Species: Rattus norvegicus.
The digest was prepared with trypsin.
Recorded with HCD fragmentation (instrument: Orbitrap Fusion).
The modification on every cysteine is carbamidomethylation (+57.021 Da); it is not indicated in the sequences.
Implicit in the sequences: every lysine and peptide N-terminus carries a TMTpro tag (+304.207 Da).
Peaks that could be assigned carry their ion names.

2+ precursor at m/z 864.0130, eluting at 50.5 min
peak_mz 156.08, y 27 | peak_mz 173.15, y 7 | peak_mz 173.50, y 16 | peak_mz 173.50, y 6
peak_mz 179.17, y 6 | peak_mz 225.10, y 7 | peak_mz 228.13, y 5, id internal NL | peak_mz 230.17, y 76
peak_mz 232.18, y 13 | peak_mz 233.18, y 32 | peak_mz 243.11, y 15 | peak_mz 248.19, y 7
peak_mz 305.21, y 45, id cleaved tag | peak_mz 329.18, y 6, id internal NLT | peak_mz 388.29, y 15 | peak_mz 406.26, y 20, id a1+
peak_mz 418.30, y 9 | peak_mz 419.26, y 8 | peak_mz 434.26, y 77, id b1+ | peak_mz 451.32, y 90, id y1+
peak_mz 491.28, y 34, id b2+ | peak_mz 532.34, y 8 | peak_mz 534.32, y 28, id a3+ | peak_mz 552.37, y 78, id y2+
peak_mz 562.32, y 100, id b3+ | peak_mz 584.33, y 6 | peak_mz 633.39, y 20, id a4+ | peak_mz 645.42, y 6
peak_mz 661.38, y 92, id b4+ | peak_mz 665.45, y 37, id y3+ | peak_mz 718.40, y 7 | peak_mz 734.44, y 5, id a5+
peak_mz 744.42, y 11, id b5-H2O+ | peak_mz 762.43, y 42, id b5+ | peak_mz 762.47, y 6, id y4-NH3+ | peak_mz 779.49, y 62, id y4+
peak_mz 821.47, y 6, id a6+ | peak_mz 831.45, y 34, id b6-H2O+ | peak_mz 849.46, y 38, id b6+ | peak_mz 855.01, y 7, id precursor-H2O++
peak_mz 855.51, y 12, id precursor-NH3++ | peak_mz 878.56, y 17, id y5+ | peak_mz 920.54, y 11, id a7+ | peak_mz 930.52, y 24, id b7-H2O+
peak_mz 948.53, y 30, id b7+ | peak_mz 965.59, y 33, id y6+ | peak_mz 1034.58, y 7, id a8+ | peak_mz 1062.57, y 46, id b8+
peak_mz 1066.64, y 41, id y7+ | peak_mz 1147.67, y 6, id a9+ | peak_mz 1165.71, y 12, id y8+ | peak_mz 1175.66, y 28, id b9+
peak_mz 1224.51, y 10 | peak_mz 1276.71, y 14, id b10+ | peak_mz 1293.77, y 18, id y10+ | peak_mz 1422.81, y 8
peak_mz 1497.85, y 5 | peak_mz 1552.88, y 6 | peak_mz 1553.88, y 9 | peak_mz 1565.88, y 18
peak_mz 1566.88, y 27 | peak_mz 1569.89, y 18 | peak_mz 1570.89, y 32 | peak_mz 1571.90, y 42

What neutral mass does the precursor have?
1726.011 Da. Working: subtract the proton mass 1.00728 from the m/z, then multiply by 2.

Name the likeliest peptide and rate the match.
EGAVTSVNLTK, probability 99%